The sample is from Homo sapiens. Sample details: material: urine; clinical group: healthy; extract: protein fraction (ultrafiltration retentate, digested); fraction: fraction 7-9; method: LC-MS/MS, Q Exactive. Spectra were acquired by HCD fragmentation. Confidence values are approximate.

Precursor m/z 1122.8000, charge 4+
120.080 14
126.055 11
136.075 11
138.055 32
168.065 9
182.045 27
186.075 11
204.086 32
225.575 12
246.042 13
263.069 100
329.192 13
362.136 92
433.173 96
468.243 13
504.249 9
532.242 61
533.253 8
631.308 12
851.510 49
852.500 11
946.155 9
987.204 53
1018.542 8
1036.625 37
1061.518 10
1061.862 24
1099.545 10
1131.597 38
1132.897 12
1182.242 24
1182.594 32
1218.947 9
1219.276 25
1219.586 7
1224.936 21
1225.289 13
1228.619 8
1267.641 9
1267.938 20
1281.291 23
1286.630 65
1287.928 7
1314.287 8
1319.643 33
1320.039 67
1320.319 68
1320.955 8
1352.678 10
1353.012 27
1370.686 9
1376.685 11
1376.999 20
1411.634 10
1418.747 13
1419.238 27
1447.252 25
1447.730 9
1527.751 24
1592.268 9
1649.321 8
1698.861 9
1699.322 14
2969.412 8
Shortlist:
* DM[Oxidation]VAVVGEQFTLEC[Carbamidomethyl]GPPWGHPEPTVSWWKDGKPLALQPGR (90%)
Monoisotopic mass: 4487.1831 Da; Explained intensity: 54%; Protein's organism: Homo sapiens; Observed mass: 4487.171 Da; Residues whose order the peaks leave open: D1-M2, E8-F10, T11-L12, E13-C14, P16-H20, P21-E22, P23-D30, G31-K32, P33-Q37, P38-R40
Matched peaks: y3 +PGR at 329.192 | y8 at 851.510 | y10 +GK at 1036.625 | y18 2+ at 1018.542 | y20 2+ +PE at 1131.597 | y25 2+ at 1418.747 | y25 3+ at 946.155 | y26 2+ +G at 1447.252 | y28 3+ +EC[Carbamidomethyl] at 1061.518 | y30 2+ +TL at 1698.861 | y30 3+ at 1132.897 | y33 3+ +EQF at 1267.641 | y34 3+ +G at 1286.630 | y35 3+ +V at 1319.643 | y36 3+ +V at 1352.678 | b2 +DM[Oxidation] at 263.069 | b3 +V at 362.136 | b4 +A at 433.173 | b5 +V at 532.242 | b6 +V at 631.308 | b5-CH4SO at 468.243 | a5 at 504.249 | imm(F) at 120.080 | y28 3+ M+1 at 1061.862 | y36 3+ M+1 at 1353.012 | y25 2+ M+1 at 1419.238